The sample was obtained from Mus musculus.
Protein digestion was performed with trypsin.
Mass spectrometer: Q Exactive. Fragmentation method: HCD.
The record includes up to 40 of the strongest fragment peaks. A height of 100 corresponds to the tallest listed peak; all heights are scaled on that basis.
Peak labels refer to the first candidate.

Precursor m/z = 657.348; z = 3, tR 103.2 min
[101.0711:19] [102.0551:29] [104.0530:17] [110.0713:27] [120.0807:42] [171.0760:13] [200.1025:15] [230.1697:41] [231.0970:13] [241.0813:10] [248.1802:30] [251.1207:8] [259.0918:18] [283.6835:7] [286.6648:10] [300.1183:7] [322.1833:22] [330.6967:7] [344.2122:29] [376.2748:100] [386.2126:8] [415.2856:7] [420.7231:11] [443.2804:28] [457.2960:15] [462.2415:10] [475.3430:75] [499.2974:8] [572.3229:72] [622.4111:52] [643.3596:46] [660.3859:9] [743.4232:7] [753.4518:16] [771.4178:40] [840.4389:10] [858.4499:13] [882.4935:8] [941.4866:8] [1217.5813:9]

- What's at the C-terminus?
  Lysine [K].

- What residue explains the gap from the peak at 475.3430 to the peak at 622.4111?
  The observed gap, 147.0681, agrees with the residue mass of phenylalanine (F), 147.0684.

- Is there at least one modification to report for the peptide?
  Yes. On the peptide: a TMT 6/10/11-plex tag on the N-terminus and a TMT 6/10/11-plex tag on K13.

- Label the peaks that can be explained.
  376.2748 (y1 +K[+229.1629]), 475.3430 (y2 +V), 622.4111 (y3 +F), 753.4518 (y4 +M), 882.4935 (y5 +E), 344.2122 (b1 +[+229.1629]-N), 443.2804 (b2 +V), 572.3229 (b3 +E), 643.3596 (b4 +A), 771.4178 (b5 +Q), 858.4499 (b6 +S), 1217.5813 (b9 +TEE), 840.4389 (b6-H2O), 941.4866 (b7-H2O), 415.2856 (a2), 743.4232 (a5), 200.1025 (int(AQ)), 231.0970 (int(TE)), 241.0813 (int(EE-H2O)), 259.0918 (int(EE)), 101.0711 (imm(Q)), 102.0551 (imm(E)), 104.0530 (imm(M)), 120.0807 (imm(F)), 230.1697 (intact tag)

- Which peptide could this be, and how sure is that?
  [+229.1629]-NVEAQSTEEMFVK[+229.1629] (confidence 0.99)

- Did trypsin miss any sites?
  The peptide contains none.

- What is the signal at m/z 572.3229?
  At m/z 572.3229 the ion is b3, which denotes the first 3 residues (NVE), charge 1+.